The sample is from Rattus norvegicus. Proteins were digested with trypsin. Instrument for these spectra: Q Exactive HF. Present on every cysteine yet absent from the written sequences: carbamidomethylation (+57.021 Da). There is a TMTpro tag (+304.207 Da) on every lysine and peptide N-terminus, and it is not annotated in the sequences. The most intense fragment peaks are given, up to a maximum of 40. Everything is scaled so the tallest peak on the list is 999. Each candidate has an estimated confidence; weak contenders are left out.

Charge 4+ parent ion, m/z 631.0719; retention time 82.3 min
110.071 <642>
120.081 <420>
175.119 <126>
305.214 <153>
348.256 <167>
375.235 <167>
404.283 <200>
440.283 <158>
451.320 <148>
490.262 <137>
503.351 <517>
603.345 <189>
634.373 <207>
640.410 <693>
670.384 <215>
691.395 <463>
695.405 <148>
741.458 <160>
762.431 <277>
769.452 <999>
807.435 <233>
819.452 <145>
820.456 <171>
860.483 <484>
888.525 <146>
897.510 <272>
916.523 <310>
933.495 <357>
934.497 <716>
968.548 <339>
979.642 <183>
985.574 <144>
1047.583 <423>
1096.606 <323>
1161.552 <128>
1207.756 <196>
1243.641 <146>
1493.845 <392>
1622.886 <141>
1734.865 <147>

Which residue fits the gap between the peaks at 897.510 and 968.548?
Subtraction gives 71.038, which matches the residue mass of alanine (A) (71.037).

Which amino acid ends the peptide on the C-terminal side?
R = arginine.

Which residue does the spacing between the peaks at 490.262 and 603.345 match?
Observed 113.083, residue mass 113.084, matched to leucine or isoleucine (L/I).

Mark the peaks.
175.119	y1 +R
375.235	y3 +SL
490.262	y4 +D
603.345	y5 +L
807.435	y7 +GF
670.384	b3 +LHD
897.510	b5 +IN
968.548	b6 +A
1096.606	b7 +Q
1243.641	b8 +M[+15.9949]
1161.552	y10-H2O
110.071	immonium H
120.081	immonium F
305.214	intact tag

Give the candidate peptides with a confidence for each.
LHDINAQM[+15.9949]VEDQGFLDSLR
Estimated confidence: 0.99

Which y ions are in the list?
y1, y3, y4, y5 and y7.

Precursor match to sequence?
The m/z calculates to 631.0724, so the error is -0.7 ppm.

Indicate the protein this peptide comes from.
AP-2 complex subunit beta (Ap2b1, P62944), residues 148 to 166.